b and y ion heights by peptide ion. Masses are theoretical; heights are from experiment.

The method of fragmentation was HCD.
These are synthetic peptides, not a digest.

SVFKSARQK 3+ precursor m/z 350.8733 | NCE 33
147.113 8 y1
187.108 6 b2
275.171 2 y2
295.174 5 y5²⁺
359.222 12 y6²⁺
431.272 3 y3
432.756 9 y7²⁺
502.310 10 y4
589.342 100 y5
717.437 13 y6

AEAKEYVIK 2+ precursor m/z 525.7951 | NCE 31
147.113 88 y1
201.087 79 b2
260.197 44 y2
272.124 13 b3
425.755 94 y7²⁺
490.277 19 y8²⁺
522.329 19 y4
529.262 19 b5
651.371 60 y5
692.325 40 b6
779.466 39 y6
791.393 82 b7
850.503 100 y7
904.477 15 b8

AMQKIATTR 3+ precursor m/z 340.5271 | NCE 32
175.119 57 y1
203.085 5 b2
276.167 14 y2
331.143 3 b3
345.219 22 y6²⁺
377.214 38 y3
409.248 4 y7²⁺
448.251 100 y4
459.238 10 b4
561.336 81 y5
572.323 4 b5
689.430 31 y6
817.489 4 y7